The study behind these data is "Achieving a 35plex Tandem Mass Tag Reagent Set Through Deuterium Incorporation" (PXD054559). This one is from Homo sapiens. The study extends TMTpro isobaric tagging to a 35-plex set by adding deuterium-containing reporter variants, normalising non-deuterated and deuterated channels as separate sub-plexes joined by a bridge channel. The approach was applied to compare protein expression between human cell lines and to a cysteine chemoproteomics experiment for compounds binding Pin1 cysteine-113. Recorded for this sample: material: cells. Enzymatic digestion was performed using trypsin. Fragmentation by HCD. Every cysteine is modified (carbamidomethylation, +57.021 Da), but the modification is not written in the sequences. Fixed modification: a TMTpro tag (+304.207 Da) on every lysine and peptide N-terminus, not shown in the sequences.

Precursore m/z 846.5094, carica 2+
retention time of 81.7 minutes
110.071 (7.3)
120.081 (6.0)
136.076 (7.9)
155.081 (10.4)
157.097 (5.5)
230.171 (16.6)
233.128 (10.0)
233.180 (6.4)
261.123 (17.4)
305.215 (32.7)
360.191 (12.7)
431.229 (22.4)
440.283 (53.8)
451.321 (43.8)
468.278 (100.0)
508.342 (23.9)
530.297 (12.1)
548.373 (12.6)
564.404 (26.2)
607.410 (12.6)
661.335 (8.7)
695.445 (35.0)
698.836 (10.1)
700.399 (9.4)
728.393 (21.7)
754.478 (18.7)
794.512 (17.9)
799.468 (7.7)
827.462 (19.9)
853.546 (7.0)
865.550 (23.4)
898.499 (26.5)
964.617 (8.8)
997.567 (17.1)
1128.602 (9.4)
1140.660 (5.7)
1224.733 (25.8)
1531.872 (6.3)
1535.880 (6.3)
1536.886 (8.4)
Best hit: YPYVAVMLK
Match confidence: 99%
Modifications: only the fixed ones
Formula: C69[13C]14H132N12[15N]4O18S
Calculated mass: 1690.9977 Da
Precursor mass error: +3.8 ppm
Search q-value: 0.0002
Protein: COMM domain-containing protein 6 (COMMD6, Q7Z4G1)
Location: 40-48
Protein's organism: Homo sapiens
Residues whose order the peaks leave open: P2-Y3
Peak annotations:
110.071 (7.3) [?]
120.081 (6.0) [?]
136.076 (7.9) [immonium Y]
155.081 (10.4) [?]
157.097 (5.5) [?]
230.171 (16.6) [?]
233.128 (10.0) [int PY-CO]
233.180 (6.4) [?]
261.123 (17.4) [int PY]
305.215 (32.7) [cleaved tag]
360.191 (12.7) [int PYV]
431.229 (22.4) [int PYVA]
440.283 (53.8) [a1]
451.321 (43.8) [y1]
468.278 (100.0) [b1]
508.342 (23.9) [?]
530.297 (12.1) [int PYVAV]
548.373 (12.6) [?]
564.404 (26.2) [y2]
607.410 (12.6) [?]
661.335 (8.7) [int PYVAVM]
695.445 (35.0) [y3]
698.836 (10.1) [?]
700.399 (9.4) [a3]
728.393 (21.7) [b3]
754.478 (18.7) [?]
794.512 (17.9) [y4]
799.468 (7.7) [a4]
827.462 (19.9) [b4]
853.546 (7.0) [?]
865.550 (23.4) [y5]
898.499 (26.5) [b5]
964.617 (8.8) [y6]
997.567 (17.1) [b6]
1128.602 (9.4) [b7]
1140.660 (5.7) [?]
1224.733 (25.8) [y8]
1531.872 (6.3) [?]
1535.880 (6.3) [?]
1536.886 (8.4) [?]